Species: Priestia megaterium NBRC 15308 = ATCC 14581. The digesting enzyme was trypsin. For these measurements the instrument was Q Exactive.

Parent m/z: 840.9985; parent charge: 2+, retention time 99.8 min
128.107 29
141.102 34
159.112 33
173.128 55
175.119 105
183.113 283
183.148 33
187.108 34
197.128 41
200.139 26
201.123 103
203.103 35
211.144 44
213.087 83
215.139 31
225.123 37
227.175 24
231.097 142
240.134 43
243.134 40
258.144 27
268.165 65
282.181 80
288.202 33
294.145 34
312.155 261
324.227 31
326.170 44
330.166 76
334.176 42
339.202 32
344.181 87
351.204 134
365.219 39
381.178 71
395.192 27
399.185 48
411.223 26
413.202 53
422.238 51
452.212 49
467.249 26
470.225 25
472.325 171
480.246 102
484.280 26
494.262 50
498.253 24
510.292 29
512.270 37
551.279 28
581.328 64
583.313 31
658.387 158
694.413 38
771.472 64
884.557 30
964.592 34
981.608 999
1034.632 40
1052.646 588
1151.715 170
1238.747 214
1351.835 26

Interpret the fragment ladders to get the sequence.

The precursor has m/z 840.9985 and charge 2+, which gives a neutral mass of 1679.982 Da.

Reading from the C-terminal end, the y series starts at water plus a proton (19.018):
y1 175.119: +156.101 = R
y2 288.202: +113.083 = L/I
y4 472.325: +184.123 = a gap consistent with A + L/I
y? 658.387: +186.062 = a gap consistent with W, or A + D, or E + G
y? 771.472: +113.085 = L/I
y? 884.557: +113.085 = L/I
y? 981.608: +97.051 = P
y? 1052.646: +71.038 = A
y? 1151.715: +99.069 = V
y? 1238.747: +87.032 = S
y? 1351.835: +113.088 = L/I
Gap between the last y ion and the whole peptide (MH+): 329.15 = a gap of unknown composition

b series, N-terminal residue first, counted from a proton (1.007):
b2 201.123: +200.116 = a gap consistent with L/I + S, or T + V
b3 330.166: +129.043 = E

That gives [200.116]ELSVAPLL[186.062][184.123]LR; these steps do not settle the rest. Each L may be isoleucine.

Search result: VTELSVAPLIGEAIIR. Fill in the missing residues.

Gap 200.116 -> VT (200.116)
Gap 186.062 -> GE (186.064)
Gap 184.123 -> AI (184.121)
Whole peptide: calculated 1679.982 Da, measured 1679.982.

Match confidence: very high
Fragment assignments: 981.608 is y9, 1052.646 is y10, 183.113 is b2-18, 312.155 is b3-18, 1238.747 is y12, 472.325 is y4, 1151.715 is y11, 658.387 is y6, 231.097 is TE internal, 175.119 is y1, 201.123 is b2, 344.181 is TEL internal, 213.087 is TE-18 internal, 282.181 is APL internal, 330.166 is b3, 268.165 is VAP internal, 581.328 is PLIGEA internal, 771.472 is y7, 173.128 is a2, 211.144 is PL internal, 326.170 is TEL-18 internal, 240.134 is SVA-18 internal, 243.134 is EL internal, 1034.632 is y10-18, 512.270 is b5-18, 225.123 is EL-18 internal, 203.103 is TE-28 internal, 187.108 is SV internal, 288.202 is y2, 159.112 is SV-28 internal, 183.148 is PL-28 internal, 324.227 is PLI internal, 215.139 is EL-28 internal, 884.557 is y8, 510.292 is PLIGE internal, 258.144 is SVA internal, 1351.835 is y13, 227.175 is LI internal